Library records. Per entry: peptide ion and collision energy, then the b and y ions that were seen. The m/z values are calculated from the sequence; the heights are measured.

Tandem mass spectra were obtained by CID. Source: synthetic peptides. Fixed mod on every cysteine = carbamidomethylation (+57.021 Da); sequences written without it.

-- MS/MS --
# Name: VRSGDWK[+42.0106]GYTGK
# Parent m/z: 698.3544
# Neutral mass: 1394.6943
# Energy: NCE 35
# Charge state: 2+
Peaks
(204.134 4) (y2)
(256.177 12) (b2)
(305.182 17) (y3)
(343.209 3) (b3)
(400.230 2) (b4)
(436.225 2) (b7^2)
(441.229 1) (y7^2)
(464.735 3) (b8^2)
(468.245 11) (y4)
(498.743 4) (y8^2)
(515.257 100) (b5)
(525.267 31) (y5)
(527.254 2) (y9^2)
(546.267 1) (b9^2)
(570.770 4) (y10^2)
(596.791 3) (b10^2)
(625.302 8) (b11^2)
(648.820 9) (y11^2)
(701.337 1) (b6)
(871.442 41) (b7)
(881.452 92) (y7)
(928.464 23) (b8)
(996.479 2) (y8)
(1053.500 4) (y9)
(1091.527 45) (b9)
(1140.532 21) (y10)
(1192.575 28) (b10)
(1249.596 20) (b11)

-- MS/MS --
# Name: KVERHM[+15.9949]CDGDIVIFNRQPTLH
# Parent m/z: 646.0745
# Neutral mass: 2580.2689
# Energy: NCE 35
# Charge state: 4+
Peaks
(251.145 2) (y6^3)
(269.161 7) (y2)
(325.690 5) (b5^2)
(357.213 5) (b3)
(358.160 2) (b8^3)
(399.208 7) (b6^2)
(433.236 5) (y7^2)
(467.261 14) (y4)
(479.223 5) (b7^2)
(486.227 2) (b12^3)
(503.944 2) (y13^3)
(506.770 7) (y8^2)
(513.314 7) (b4)
(523.922 5) (b13^3)
(536.737 26) (b8^2)
(542.286 9) (y14^3)
(563.312 14) (y9^2)
(565.247 9) (b9^2)
(572.945 2) (b14^3)
(595.320 2) (y5)
(610.959 7) (b15^3)
(612.846 12) (y10^2)
(622.761 44) (b10^2)
(662.993 12) (b16^3)
(669.388 28) (y11^2)
(679.303 33) (b11^2)
(690.328 9) (y17^3)
(705.679 40) (b17^3)
(726.902 7) (y12^2)
(728.837 47) (b12^2)
(738.030 9) (b18^3)
(742.362 26) (y18^3)
(751.421 16) (y6)
(755.412 33) (y13^2)
(771.712 63) (b19^3)
(785.379 100) (b13^2)
(797.409 44) (b6)
(809.407 44) (b20^3)
(812.926 40) (y14^2)
(818.399 84) (y20^3)
(858.913 9) (b14^2)
(865.464 12) (y7)
(892.941 9) (y15^2)
(915.935 2) (b15^2)
(966.459 2) (y16^2)
(993.985 5) (b16^2)
(1012.532 12) (y8)
(1034.988 2) (y17^2)
(1058.015 5) (b17^2)
(1125.616 7) (y9)
(1157.065 5) (b19^2)

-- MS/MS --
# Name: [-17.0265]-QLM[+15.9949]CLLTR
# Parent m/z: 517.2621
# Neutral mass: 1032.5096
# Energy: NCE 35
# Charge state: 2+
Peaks
(175.119 15) (y1)
(225.123 3) (b2)
(276.167 100) (y2)
(372.159 40) (b3)
(389.251 80) (y3)
(405.204 24) (y6^2)
(461.746 6) (y7^2)
(502.335 33) (y4)
(532.189 11) (b4)
(645.273 59) (b5)
(662.365 44) (y5)
(758.358 87) (b6)
(859.405 28) (b7)

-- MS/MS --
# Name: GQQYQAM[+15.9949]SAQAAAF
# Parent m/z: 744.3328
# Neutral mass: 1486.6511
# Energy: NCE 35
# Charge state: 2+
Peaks
(314.146 26) (b3)
(379.198 11) (y4)
(477.209 47) (b4)
(507.256 32) (y5)
(578.293 26) (y6)
(605.268 63) (b5)
(665.325 74) (y7)
(676.305 47) (b6)
(812.361 42) (y8)
(823.340 68) (b7)
(883.398 100) (y9)
(910.372 21) (b8)
(981.409 47) (b9)
(1011.456 58) (y10)
(1109.468 37) (b10)
(1174.520 5) (y11)
(1180.505 42) (b11)
(1251.542 47) (b12)

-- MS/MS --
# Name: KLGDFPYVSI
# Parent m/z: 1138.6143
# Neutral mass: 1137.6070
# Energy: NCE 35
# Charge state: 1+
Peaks
(414.235 3) (b4)
(561.303 22) (b5)
(578.318 16) (y5)
(658.356 3) (b6)
(725.387 37) (y6)
(821.419 17) (b7)
(920.488 100) (b8)
(1007.520 33) (b9)
(1010.519 6) (y9)